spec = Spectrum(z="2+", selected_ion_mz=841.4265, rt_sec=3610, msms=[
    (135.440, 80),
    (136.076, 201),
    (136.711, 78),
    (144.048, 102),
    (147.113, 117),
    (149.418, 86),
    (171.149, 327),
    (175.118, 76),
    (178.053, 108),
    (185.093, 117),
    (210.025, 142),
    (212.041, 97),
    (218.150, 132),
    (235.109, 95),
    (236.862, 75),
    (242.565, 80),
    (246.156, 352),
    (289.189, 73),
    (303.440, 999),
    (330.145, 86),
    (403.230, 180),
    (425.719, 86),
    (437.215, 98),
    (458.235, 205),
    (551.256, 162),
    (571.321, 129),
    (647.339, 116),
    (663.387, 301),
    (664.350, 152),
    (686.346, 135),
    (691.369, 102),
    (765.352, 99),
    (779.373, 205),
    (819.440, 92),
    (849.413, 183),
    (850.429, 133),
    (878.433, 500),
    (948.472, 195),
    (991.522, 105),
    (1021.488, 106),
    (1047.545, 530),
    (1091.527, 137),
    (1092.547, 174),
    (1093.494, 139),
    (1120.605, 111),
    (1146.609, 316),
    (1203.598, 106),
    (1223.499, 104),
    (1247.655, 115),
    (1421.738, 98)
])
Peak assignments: 175.12 y1+ +R, 691.37 y7+, 819.44 y8+ +Q, 948.47 y9+ +E, 1047.55 y10+ +V, 1146.61 y11+ +V, 1247.66 y12+ +T, 185.09 b2+ +SP, 330.15 b3-H2O+, 647.34 internal-PYSTVV, 136.08 Imm-Y
Proposed peptide: SPYSTVVEQASALSSR [99%]
PTMs: none; Calculated mass: 1680.8319 Da; Precursor mass error: +3.9 ppm; Order not shown by the fragments: S1-P2, Y3-S4, A10-S15

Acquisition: Organism: Drosophila virilis. The sample: treatment: FLAG-only control pull-down; extract: anti-FLAG affinity purification, on-bead tryptic digest. The proteins underwent trypsin digestion. The instrument was Q Exactive HF, and the fragmentation method was HCD.